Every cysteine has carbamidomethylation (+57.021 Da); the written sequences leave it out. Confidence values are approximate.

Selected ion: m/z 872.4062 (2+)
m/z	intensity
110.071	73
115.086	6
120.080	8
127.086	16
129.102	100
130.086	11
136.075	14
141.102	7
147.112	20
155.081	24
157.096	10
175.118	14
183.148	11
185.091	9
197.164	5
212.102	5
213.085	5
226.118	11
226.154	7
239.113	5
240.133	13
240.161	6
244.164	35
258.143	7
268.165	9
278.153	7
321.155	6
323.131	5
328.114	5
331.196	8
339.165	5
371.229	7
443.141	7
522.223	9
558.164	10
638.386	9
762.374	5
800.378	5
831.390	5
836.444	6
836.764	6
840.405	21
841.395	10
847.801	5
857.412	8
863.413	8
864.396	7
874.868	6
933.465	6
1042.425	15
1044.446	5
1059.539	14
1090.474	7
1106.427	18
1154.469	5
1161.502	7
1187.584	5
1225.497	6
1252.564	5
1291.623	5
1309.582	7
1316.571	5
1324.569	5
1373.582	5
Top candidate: KELGPLPDDDDM[Oxidation]ASPK
Estimated probability: 0.90
PTMs: oxidation on M12
Monoisotopic mass: 1742.8033 Da
Explained intensity: 46%
Bond coverage: 7 of 15
From protein: Protein polybromo-1 (PBRM1, Q86U86)
Order not shown by the fragments: K1-E2, P5-L6, P7-A13
Peak labels:
129.102,y1-H2O
130.086,y1-NH3
147.112,y1
226.154,y2-H2O
240.133,b2-H2O
244.164,y2
258.143,b2
268.165,internal LGP
328.114,internal PDD
331.196,y3
371.229,b3
443.141,internal PDDD
558.164,internal PDDDD
638.386,b6
840.405,prec-CH4SO 2+
1042.425,y10-CH4SO
1106.427,y10
1252.564,y12-CH4SO
1309.582,y13-CH4SO
1316.571,y12
1324.569,b12-H2O
1373.582,y13

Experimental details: Organism of origin: Homo sapiens. Sample details: strain: Expi293F; material: purified recombinant PBAF complex bound to acetylated nucleosome; treatment: DSS cross-linking with ADP-BeF3. The sample was digested using trypsin. How were the spectra acquired? On Q Exactive, using HCD.